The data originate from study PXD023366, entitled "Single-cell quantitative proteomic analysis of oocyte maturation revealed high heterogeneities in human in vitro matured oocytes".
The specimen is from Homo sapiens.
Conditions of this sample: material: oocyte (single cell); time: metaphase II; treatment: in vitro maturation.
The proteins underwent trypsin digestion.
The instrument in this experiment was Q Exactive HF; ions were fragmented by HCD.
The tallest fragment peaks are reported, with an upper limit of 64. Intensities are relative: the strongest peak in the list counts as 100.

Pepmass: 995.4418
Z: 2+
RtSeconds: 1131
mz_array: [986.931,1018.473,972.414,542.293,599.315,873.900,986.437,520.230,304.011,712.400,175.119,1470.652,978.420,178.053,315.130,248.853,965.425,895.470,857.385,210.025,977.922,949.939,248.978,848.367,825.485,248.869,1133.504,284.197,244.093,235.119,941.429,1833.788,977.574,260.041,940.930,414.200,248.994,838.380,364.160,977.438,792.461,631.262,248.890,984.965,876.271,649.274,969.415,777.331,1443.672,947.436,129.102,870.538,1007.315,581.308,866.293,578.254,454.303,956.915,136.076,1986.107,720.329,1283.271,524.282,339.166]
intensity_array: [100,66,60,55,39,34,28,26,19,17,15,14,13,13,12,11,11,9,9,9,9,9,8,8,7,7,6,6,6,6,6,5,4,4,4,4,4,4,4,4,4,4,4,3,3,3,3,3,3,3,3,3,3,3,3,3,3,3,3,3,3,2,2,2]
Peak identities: none
Proposed sequence: no reliable match